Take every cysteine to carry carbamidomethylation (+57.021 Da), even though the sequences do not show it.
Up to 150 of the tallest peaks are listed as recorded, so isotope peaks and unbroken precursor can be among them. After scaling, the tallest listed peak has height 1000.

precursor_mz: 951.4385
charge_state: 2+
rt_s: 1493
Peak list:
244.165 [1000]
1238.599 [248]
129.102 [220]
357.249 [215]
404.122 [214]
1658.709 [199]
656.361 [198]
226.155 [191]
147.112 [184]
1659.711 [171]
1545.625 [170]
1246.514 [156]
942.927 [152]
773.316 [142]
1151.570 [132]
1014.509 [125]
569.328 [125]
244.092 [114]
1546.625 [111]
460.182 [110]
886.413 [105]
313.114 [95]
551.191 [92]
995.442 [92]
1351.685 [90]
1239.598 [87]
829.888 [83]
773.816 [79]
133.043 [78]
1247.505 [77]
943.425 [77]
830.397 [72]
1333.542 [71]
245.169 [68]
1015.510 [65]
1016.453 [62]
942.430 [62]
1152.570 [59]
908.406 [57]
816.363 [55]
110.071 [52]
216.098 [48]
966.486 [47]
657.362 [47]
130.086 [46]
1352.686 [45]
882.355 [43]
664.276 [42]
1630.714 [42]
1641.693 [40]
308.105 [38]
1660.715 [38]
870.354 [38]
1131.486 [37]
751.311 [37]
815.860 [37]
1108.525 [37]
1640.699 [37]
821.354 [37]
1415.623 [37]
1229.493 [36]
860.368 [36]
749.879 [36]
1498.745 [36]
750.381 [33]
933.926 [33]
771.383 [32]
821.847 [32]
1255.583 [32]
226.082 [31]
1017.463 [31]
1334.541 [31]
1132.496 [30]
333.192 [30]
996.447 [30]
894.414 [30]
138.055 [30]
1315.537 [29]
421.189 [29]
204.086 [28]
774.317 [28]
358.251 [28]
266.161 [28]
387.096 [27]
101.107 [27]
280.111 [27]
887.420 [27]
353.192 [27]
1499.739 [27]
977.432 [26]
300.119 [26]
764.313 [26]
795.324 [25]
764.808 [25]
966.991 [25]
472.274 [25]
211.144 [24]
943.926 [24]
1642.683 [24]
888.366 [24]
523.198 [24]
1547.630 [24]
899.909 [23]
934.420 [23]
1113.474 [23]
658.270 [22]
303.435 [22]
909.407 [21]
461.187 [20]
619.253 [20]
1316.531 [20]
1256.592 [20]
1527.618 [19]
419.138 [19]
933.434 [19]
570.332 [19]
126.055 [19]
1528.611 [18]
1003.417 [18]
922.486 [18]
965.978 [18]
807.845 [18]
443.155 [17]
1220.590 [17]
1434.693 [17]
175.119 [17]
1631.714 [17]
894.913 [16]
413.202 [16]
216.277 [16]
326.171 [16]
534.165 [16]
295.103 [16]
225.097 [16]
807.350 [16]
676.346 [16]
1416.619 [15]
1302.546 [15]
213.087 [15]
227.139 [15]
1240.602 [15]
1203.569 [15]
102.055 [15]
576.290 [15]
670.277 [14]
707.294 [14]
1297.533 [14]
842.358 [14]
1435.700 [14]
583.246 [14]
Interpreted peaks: 147.112: y_1, 244.165: y_2, 357.249: y_3, 472.274: y_4, 569.328: y_5, 656.361: y_6, 771.383: y_7, 886.413: y_8, 1014.509: y_9, 1151.570: y_10, 576.290: y_10 2+, 1238.599: y_11, 1351.685: y_12, 676.346: y_12 2+, 1498.745: y_13, 749.879: y_13 2+, 829.888: y_14 2+, 894.414: y_15 2+, 244.092: b_2, 404.122: b_3, 551.191: b_4, 664.276: b_5, 751.311: b_6, 888.366: b_7, 1016.453: b_8, 1131.486: b_9, 1246.514: b_10, 1333.542: b_11, 1545.625: b_13, 773.316: b_13 2+, 1658.709: b_14, 129.102: y_1-H2O, 130.086: y_1-NH3, 226.155: y_2-H2O, 227.139: y_2-NH3, 1220.590: y_11-H2O, 226.082: b_2-H2O, 387.096: b_3-NH3, 534.165: b_4-NH3, 870.354: b_7-H2O, 1113.474: b_9-H2O, 1229.493: b_10-NH3, 1315.537: b_11-H2O, 658.270: b_11-H2O 2+, 707.294: b_12-NH3 2+, 1527.618: b_13-H2O, 764.313: b_13-H2O 2+, 1640.699: b_14-H2O, 216.098: a_2, 523.198: a_4, 860.368: a_7, 1630.714: a_14, 942.430: prec-H2O 2+, 942.927: prec-NH3 2+, 211.144: int. LP, 213.087: int. PD, 225.097: int. SH, 266.161: int. HK, 280.111: int. CF-CO, 300.119: int. DSP, 308.105: int. CF, 326.171: int. PDL, 353.192: int. SHK, 413.202: int. SPDL, 421.189: int. CFL, 101.107: Imm-K, 102.055: Imm-E, 110.071: Imm-H, 133.043: Imm-C(cam), 245.169: y_2 13C, 358.251: y_3 13C, 570.332: y_5 13C, 657.362: y_6 13C, 750.381: y_13 2+ 13C, 764.808: b_13-H2O 2+ 13C, 773.816: b_13 2+ 13C, 774.317: b_13 2+ 13C2, 830.397: y_14 2+ 13C, 887.420: y_8 13C, 894.913: y_15 2+ 13C, 943.425: prec-NH3 2+ 13C, 943.926: prec-NH3 2+ 13C2, 1015.510: y_9 13C, 1017.463: b_8 13C, 1132.496: b_9 13C, 1152.570: y_10 13C, 1239.598: y_11 13C, 1240.602: y_11 13C2, 1316.531: b_11-H2O 13C, 1334.541: b_11 13C, 1352.686: y_12 13C, 1499.739: y_13 13C, 1528.611: b_13-H2O 13C, 1546.625: b_13 13C, 1547.630: b_13 13C2, 1631.714: a_14 13C, 1641.693: b_14-H2O 13C, 1642.683: b_14-H2O 13C2, 1659.711: b_14 13C, 1660.715: b_14 13C2
Putative peptide: NECFLSHKDDSPDLPK
Posterior probability: 99%
Molecular formula: C81H124N22O29S
Error: -0.0 ppm
Matched intensity: 82%
Backbone bonds with an ion: 15 of 15
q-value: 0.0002
Source protein: Albumin (ALB, P02769)
Taxon: Bos taurus
Precursor neutral mass: 1900.862 Da

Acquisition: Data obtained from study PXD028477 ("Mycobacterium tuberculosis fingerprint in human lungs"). Species listed for the study: Homo sapiens and Mycobacterium tuberculosis H37Rv. Sample details: material: exhaled breath condensate; extract: total protein, trypsin digest. Digestion was done with trypsin. MS/MS acquired on Q Exactive HF-X.